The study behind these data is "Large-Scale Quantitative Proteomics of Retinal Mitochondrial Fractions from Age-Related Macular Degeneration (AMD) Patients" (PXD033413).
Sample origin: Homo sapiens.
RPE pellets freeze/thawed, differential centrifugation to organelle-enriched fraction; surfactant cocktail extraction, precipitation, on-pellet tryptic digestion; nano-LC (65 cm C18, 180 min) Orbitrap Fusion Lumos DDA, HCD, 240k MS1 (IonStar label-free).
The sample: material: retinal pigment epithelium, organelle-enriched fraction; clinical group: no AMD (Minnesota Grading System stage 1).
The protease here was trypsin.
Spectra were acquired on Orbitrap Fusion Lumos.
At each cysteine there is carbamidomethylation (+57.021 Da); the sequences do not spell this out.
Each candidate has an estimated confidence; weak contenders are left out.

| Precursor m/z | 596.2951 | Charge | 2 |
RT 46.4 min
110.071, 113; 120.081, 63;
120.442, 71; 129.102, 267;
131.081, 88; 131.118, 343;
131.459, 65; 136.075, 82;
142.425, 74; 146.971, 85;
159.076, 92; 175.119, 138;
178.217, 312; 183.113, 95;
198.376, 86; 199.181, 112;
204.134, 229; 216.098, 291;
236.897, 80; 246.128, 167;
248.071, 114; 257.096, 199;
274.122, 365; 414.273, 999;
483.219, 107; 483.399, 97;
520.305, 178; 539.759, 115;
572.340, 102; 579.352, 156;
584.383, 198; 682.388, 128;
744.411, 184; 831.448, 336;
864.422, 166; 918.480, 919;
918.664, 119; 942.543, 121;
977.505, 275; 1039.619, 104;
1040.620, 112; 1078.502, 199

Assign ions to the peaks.
204.134 y2
414.273 y4
584.383 y6
744.411 y7
831.448 y8
918.480 y9
1078.502 y10
539.759 y10^2+
274.122 b2
129.102 y1-18
246.128 a2
248.071 int. CS

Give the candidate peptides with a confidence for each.
LCSSCGLPLGK 99%

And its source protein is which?
LIM and calponin homology domains-containing protein 1 (LIMCH1, Q9UPQ0), residues 1012 to 1022.

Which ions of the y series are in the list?
y2, y4, y6, y7, y8, y9 and y10.